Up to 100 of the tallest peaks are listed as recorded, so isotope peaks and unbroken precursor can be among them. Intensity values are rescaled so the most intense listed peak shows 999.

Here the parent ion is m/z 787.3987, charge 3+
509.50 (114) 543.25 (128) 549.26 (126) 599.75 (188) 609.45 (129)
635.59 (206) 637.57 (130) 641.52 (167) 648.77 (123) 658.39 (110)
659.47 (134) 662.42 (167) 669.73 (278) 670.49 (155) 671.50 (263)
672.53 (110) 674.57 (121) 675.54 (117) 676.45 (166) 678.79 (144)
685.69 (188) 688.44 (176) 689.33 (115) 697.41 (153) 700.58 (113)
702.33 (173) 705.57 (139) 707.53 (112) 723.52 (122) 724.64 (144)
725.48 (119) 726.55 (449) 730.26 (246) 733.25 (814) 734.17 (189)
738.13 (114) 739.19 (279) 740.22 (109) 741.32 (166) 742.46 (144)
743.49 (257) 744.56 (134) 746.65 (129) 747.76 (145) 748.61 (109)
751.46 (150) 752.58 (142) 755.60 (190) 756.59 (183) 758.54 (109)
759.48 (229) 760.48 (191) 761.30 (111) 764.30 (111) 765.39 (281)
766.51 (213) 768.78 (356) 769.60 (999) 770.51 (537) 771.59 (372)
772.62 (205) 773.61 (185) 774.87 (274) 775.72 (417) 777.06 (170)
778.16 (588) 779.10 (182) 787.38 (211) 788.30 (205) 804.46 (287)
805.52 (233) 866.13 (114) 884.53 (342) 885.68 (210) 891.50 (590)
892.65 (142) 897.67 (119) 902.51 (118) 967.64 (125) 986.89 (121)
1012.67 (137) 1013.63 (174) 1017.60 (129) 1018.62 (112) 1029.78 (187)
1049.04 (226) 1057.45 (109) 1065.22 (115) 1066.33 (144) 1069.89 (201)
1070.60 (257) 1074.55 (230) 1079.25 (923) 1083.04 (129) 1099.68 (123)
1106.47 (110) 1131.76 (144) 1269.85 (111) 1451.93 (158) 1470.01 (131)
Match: IVETQEAISQVASISAGDEEVGK (firm)
PTMs: none
Formula: C99H166N26O40
Calculated mass: 2359.1755 Da
Error: -0.5 ppm
Cleavages seen: 9 of 22
Peak assignments: 635.59 b12++, 658.39 y6-H2O, 676.45 y6, 726.55 b14-H2O++, 733.25 y7, 734.17 y7 isotope, 739.19 y15++, 804.46 y8, 884.53 b8, 885.68 b8 isotope, 891.50 y9, 892.65 y9 isotope, 1029.78 b20++, 1074.55 y21++ or y11-NH3, 1079.25 b21++, 1099.68 b10

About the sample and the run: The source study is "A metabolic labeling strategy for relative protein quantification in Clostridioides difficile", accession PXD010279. This one is from Clostridioides difficile 630. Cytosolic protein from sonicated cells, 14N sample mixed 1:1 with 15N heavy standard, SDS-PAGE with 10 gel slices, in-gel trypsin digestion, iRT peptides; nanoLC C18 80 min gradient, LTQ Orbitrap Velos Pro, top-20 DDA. Recorded for this sample: strain: 630Δerm; material: cells; extract: cytosolic protein fraction; medium: brain heart infusion (BHI) complex medium; time: late exponential phase; internal standard: 15N-labelled cells grown on 15N-CDCM. The peptides result from digestion with trypsin. Mass spectrometer: LTQ Orbitrap Velos. Fragmentation method: CID. Fragment m/z values are accurate only to about 0.5.